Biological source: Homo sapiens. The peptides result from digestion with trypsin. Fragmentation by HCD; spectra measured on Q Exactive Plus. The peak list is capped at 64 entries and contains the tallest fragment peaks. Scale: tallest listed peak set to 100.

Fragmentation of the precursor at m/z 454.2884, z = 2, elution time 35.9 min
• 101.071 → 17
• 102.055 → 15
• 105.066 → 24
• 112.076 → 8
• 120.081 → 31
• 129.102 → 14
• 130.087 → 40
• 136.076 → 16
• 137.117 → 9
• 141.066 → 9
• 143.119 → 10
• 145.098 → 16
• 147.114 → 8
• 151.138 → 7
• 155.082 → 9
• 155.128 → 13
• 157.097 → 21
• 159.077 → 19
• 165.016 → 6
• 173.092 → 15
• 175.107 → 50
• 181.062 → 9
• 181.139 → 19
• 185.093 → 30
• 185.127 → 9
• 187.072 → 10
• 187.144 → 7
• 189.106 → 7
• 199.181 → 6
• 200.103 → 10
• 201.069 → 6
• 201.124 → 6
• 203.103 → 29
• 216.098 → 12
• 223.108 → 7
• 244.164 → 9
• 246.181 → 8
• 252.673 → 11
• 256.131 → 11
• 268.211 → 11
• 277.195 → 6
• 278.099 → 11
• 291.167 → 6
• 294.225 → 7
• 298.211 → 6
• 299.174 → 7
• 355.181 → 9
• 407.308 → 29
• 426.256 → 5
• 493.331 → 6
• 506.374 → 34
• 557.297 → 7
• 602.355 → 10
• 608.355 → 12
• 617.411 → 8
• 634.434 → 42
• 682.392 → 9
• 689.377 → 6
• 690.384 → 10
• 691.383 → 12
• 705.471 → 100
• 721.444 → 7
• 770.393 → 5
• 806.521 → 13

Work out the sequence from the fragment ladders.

For the precursor at m/z 454.2884 in charge state 2+, the neutral mass is 906.562 Da.

From the C-terminus, the y series, with water plus one proton (19.018) as its origin:
y1 181.139: +162.121 = R(+6.02)
y2 294.225: +113.086 = L/I
y3 407.308: +113.083 = L/I
y4 506.374: +99.066 = V
y5 634.434: +128.060 = Q
y6 705.471: +71.037 = A
y7 806.521: +101.050 = T
Going from the last y ion to the whole peptide (MH+): 101.05 = T

Matched peptide: TTAQVLIR[Label:13C(6)]. Calculated mass: 906.559 Da. The ladders do not distinguish L from I.

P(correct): 99%
Annotated peaks:
181.139  y1
294.225  y2
407.308  y3
506.374  y4
634.434  y5
705.471  y6
806.521  y7
203.103  b2
277.195  y2-NH3
617.411  y5-NH3
185.093  b2-H2O
256.131  b3-H2O
175.107  a2
145.098  TA-CO internal
155.082  TA-H2O internal
173.092  TA internal
200.103  AQ internal
299.174  AQV internal
101.071  immonium Q